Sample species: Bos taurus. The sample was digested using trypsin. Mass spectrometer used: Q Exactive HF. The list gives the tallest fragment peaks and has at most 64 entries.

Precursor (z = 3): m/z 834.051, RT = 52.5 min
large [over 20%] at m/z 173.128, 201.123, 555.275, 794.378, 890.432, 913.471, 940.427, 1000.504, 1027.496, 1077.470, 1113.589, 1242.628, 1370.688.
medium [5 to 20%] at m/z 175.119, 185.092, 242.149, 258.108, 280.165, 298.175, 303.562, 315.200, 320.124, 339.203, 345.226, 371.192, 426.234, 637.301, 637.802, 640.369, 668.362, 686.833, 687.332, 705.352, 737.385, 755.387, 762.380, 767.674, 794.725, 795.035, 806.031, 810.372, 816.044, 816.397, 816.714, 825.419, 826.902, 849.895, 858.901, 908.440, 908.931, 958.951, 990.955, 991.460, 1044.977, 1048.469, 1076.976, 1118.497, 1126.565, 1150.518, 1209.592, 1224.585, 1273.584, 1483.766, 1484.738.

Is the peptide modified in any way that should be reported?
Yes, list oxidation on M12.

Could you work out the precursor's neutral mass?
2499.131 Da, calculated as (m/z − 1.00728) × 3.

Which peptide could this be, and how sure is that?
SLFGDTYESQVM(ox)VHGQGSSEGLR, almost certain

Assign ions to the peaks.
173.128 a(2), 201.123 b(2), 794.378 y(15)++, 890.432 y(9), 1027.496 y(10), 940.427 y(17)++, 555.275 y(11)-NH3++, 1077.470 y(20)++ isotope, 175.119 y(1), 858.901 y(16)++, 1044.977 y(20)-CH4SO++, 1076.976 y(20)++, 320.124 int(FGD), 762.380 y(15)-CH4SO++, 991.460 y(18)++ isotope, 705.352 y(7), 1150.518 y(21)++, 637.802 y(12)++ isotope, 687.332 y(7)-H2O, 849.895 y(16)-H2O++, 958.951 y(18)-CH4SO++, 1273.584 y(12), 990.955 y(18)++, 1126.565 y(11), 686.833 y(13)++, 1209.592 y(12)-CH4SO, 345.226 y(3), 1048.469 y(19)++, 826.902 y(16)-CH4SO++, 637.301 y(12)++

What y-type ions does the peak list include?
y1, y3, y7, y9, y10, y11, y12, y13, y15, y16, y17, y18, y19, y20 and y21.